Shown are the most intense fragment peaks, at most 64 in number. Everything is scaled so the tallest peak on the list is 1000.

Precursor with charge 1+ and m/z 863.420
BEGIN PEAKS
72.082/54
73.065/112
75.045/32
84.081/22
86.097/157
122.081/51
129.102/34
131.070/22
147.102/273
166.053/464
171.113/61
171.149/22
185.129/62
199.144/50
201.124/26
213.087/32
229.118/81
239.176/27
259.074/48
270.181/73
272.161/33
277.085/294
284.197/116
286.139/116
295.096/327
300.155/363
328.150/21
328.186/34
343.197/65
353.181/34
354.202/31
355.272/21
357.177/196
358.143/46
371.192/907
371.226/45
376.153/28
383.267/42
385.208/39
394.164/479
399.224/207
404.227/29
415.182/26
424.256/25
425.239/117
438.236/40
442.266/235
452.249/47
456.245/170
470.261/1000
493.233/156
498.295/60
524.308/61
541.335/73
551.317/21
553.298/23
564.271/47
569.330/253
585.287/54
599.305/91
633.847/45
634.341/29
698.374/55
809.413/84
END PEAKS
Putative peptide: ADIAVVEM[Oxidation] (very strong)
Modified residues: oxidation on M8; Explained intensity: 74%; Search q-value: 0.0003; From protein: Mitogen-activated protein kinase kinase kinase 5 (MAP3K5, Q99683); Position in protein: 149-156; Species: Homo sapiens; Measured neutral mass: 862.413 Da; Order taken from the database: A1-I3
Peak identities:
BEGIN PEAKS
72.082/54 = Imm-V
73.065/112 = ?
75.045/32 = ?
84.081/22 = ?
86.097/157 = Imm-L/I
122.081/51 = ?
129.102/34 = ?
131.070/22 = ?
147.102/273 = ?
166.053/464 = y1
171.113/61 = AV internal
171.149/22 = VV-CO internal
185.129/62 = IA internal
199.144/50 = VV internal
201.124/26 = DI-CO internal
213.087/32 = ?
229.118/81 = DI internal
239.176/27 = ?
259.074/48 = ?
270.181/73 = AVV internal
272.161/33 = a3
277.085/294 = y2-H2O
284.197/116 = IAV internal
286.139/116 = ?
295.096/327 = y2
300.155/363 = b3
328.150/21 = ?
328.186/34 = VVE internal
343.197/65 = a4
353.181/34 = b4-H2O
354.202/31 = ?
355.272/21 = ?
357.177/196 = ?
358.143/46 = ?
371.192/907 = b4
371.226/45 = ?
376.153/28 = y3-H2O
383.267/42 = IAVV internal
385.208/39 = ?
394.164/479 = y3
399.224/207 = DIAV internal
404.227/29 = ?
415.182/26 = ?
424.256/25 = ?
425.239/117 = ?
438.236/40 = ?
442.266/235 = a5
452.249/47 = b5-H2O
456.245/170 = ?
470.261/1000 = b5
493.233/156 = y4
498.295/60 = ?
524.308/61 = ?
541.335/73 = a6
551.317/21 = b6-H2O
553.298/23 = ?
564.271/47 = y5
569.330/253 = b6
585.287/54 = ?
599.305/91 = ?
633.847/45 = ?
634.341/29 = ?
698.374/55 = b7
809.413/84 = ?
END PEAKS

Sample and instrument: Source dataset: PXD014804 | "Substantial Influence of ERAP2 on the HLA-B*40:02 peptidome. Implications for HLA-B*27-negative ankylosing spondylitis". Material from Homo sapiens was analysed. Sample details: strain: HMy2.C1R transfected with HLA-B*40:02; material: B lymphoblastoid cells; extract: HLA class I-bound peptides (W6/32 immunoaffinity, acid elution). Digestion protocol: none (no protease). Recorded with HCD fragmentation (instrument: Q Exactive).